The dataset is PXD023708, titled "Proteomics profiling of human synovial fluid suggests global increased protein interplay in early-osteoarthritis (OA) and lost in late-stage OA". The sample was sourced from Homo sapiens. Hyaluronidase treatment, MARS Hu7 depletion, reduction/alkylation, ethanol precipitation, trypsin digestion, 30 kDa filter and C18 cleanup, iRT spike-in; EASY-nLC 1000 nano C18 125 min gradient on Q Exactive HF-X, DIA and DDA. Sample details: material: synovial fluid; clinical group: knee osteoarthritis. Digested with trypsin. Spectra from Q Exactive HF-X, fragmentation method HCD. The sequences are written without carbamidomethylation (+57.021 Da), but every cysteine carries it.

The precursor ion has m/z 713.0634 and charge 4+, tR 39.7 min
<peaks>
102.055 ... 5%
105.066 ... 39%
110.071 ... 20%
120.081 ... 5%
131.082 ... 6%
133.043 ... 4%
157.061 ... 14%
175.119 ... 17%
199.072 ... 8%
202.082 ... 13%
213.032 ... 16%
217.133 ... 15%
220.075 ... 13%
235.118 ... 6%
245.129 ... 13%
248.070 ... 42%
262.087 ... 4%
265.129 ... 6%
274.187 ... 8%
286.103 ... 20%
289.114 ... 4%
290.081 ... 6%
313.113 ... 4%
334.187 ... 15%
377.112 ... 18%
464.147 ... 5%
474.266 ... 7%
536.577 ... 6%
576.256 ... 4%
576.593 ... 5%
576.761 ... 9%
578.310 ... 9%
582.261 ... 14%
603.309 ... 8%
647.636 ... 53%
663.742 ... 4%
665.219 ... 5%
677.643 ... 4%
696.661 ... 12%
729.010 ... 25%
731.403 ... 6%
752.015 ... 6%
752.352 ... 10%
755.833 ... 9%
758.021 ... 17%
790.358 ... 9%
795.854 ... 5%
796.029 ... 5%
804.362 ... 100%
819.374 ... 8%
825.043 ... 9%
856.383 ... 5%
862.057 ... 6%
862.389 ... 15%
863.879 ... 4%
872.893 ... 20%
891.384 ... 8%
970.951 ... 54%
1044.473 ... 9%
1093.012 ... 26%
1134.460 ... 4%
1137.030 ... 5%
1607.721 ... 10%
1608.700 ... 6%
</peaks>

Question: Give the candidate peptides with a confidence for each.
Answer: SCESNSPFPVHPGTAECCTKEGLER
Confidence: 99%
Other contenders: nothing close

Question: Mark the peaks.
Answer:
- immonium E, 102.055
- immonium H, 110.071
- immonium F, 120.081
- immonium C(cam), 133.043
- y1, 175.119
- internal-SN, 202.082
- internal-PF-CO, 217.133
- a2, 220.075
- internal-HP, 235.118
- internal-PF, 245.129
- b2, 248.070
- internal-CT, 262.087
- internal-SNS, 289.114
- internal-CE, 290.081
- internal-PVH, 334.187
- b3, 377.112
- b4, 464.147
- y4, 474.266
- y14+++, 536.577
- y9++, 576.761
- internal-PFPVH, 578.310
- y15+++, 582.261
- y5, 603.309
- y17+++, 647.636
- b6, 665.219
- y18+++, 696.661
- y19+++, 729.010
- y6, 731.403
- y13++, 755.833
- y20+++, 758.021
- y14-NH3++, 795.854
- y21+++, 796.029
- y14++, 804.362
- y22+++, 825.043
- y15-H2O++, 863.879
- y15++, 872.893
- y17++, 970.951
- y19++, 1093.012
- y14, 1607.721

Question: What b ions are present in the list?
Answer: b2, b3, b4 and b6.

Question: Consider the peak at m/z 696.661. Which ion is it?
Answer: The signal at m/z 696.661 corresponds to y18+++, namely the last 18 residues (FPVHPGTAECCTKEGLER), charge 3+.

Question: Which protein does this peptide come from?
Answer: Vitamin D-binding protein (GC, P02774), residues 95 to 119.